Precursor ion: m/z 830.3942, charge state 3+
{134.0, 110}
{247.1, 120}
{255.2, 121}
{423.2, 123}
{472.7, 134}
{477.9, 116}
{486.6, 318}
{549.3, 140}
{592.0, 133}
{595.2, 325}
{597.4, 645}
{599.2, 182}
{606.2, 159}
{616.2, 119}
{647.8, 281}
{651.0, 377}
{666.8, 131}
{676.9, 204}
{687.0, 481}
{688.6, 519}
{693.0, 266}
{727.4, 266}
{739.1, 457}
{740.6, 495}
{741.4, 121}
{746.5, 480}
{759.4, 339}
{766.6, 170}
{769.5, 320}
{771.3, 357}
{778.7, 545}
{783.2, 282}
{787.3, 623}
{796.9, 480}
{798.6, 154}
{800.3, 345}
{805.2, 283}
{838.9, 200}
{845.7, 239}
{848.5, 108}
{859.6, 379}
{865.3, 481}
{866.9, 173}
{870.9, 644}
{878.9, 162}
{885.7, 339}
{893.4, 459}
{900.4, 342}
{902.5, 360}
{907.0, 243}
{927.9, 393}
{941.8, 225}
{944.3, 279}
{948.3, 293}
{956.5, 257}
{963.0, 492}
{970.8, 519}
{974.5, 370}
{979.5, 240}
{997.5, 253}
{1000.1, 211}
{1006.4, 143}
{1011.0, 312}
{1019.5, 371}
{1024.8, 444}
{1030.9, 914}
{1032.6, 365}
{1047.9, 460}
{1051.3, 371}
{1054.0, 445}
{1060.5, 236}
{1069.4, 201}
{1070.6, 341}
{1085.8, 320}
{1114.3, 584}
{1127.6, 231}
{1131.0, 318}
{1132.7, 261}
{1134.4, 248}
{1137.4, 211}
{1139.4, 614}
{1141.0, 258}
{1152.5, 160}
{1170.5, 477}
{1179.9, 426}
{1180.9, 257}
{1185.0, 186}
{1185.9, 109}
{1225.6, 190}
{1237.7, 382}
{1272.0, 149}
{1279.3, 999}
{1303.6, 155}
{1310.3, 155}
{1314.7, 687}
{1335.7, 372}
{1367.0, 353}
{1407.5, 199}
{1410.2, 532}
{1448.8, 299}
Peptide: unassigned
Precursor neutral mass: 2488.161 Da

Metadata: Sample from Mus musculus. Measured on Orbitrap Fusion Lumos. Fragment masses are of low resolution, good to about 0.5 m/z.